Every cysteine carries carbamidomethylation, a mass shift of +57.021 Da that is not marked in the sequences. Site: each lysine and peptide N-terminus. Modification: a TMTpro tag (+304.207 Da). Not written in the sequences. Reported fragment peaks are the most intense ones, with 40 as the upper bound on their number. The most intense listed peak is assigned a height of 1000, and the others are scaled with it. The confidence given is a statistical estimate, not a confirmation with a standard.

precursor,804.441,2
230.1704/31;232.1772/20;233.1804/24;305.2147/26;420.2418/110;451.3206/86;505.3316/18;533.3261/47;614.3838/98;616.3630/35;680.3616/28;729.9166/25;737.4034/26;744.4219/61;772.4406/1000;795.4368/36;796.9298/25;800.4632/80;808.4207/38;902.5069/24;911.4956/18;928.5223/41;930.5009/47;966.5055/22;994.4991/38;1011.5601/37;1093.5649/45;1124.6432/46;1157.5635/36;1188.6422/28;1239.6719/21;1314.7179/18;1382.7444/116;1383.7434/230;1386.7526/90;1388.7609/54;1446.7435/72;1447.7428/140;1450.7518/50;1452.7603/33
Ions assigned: 451.3206 is y1 +K | 614.3838 is y2 +Y | 800.4632 is y3 +W | 928.5223 is y4 +Q | 1188.6422 is y6 +LM[+15.9949] | 420.2418 is b1 +D | 533.3261 is b2 +L | 680.3616 is b3 +M[+15.9949] | 808.4207 is b4 +Q | 994.4991 is b5 +W | 1157.5635 is b6 +Y | 911.4956 is y4-NH3 | 1011.5601 is y5-CH4SO | 1124.6432 is y6-CH4SO | 616.3630 is b3-CH4SO | 744.4219 is b4-CH4SO | 930.5009 is b5-CH4SO | 1093.5649 is b6-CH4SO | 505.3316 is a2 | 966.5055 is a5 | 772.4406 is precursor-CH4SO++ | 795.4368 is precursor-H2O++ | 305.2147 is cleaved tag
Top hit: DLM[+15.9949]QWYK [very strong, 99%]
PTMs: oxidation on M3
Theoretical neutral mass: 1606.8674 Da
Matched intensity: 67%
Protein match: Serine/threonine-protein phosphatase 5 (Ppp5c, Q60676)
Taxon: Mus musculus
Measured neutral mass: 1606.867 Da
Order not fixed by the main ion series: none

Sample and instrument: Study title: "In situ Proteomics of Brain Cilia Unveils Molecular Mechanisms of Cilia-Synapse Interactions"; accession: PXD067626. Biological source: Mus musculus. Proteolysis was carried out with trypsin. Fragmentation was done with HCD.